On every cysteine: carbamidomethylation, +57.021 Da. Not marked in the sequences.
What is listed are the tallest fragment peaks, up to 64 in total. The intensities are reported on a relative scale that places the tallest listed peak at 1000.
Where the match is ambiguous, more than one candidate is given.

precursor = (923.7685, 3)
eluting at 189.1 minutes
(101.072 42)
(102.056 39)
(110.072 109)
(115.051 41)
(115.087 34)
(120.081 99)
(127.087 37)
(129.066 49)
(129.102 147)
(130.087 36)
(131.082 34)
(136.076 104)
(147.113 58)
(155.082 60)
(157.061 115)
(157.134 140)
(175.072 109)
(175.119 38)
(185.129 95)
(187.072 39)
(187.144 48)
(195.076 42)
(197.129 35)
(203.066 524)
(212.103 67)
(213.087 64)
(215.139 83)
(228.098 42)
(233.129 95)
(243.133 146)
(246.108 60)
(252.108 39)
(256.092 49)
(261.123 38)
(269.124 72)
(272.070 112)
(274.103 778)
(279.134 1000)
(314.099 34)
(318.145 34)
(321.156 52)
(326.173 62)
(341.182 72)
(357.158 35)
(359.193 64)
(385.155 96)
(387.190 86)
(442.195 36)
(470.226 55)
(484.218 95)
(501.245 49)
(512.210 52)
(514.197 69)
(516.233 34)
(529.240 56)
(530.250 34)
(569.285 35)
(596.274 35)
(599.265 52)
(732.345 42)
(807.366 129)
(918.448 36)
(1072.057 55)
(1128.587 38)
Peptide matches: {"SDALETLGFLNHYQMKNPNGPYPY": "90%"}
Formula: C126H181N31O38S
Monoisotopic mass: 2768.2905 Da
Intensity explained: 71%
Bond coverage: 9 of 23
Species: Homo sapiens
Order not fixed by the main ion series: S1-D2, T6-F9, L10-N17, P18-N19, G20-P21, P23-Y24
Explained peaks: y2 at 279.13, b3 at 274.10, b2 at 203.07, internal-LE at 243.13, internal-AL-28 at 157.13, y7 at 807.37, a2 at 175.07, imm. H at 110.07, imm. Y at 136.08, imm. F at 120.08, internal-AL at 185.13, b4 at 387.19, internal-TL at 215.14, internal-PNG at 269.12, internal-NP at 212.10, a4 at 359.19, internal-GP at 155.08, a3 at 246.11, internal-PNGPY at 529.24, b6-18 at 599.27, b3-18 at 256.09, internal-TL-28 at 187.14, imm. Q at 101.07, internal-DA at 187.07, internal-NH at 252.11, imm. E at 102.06, y2-18 at 261.12, internal-GP-28 at 127.09, y3 at 442.20, y15(2+) at 918.45, internal-TL-18 at 197.13, y5 at 596.27, internal-GPY at 318.15, b5 at 516.23

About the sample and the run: The material is from Homo sapiens. The sample: material: peripheral blood mononuclear cells; treatment: inflammatory stimulation plus dexamethasone; extract: nuclear proteins; method: Q Exactive LC-MS/MS. Peptide fragmentation: HCD.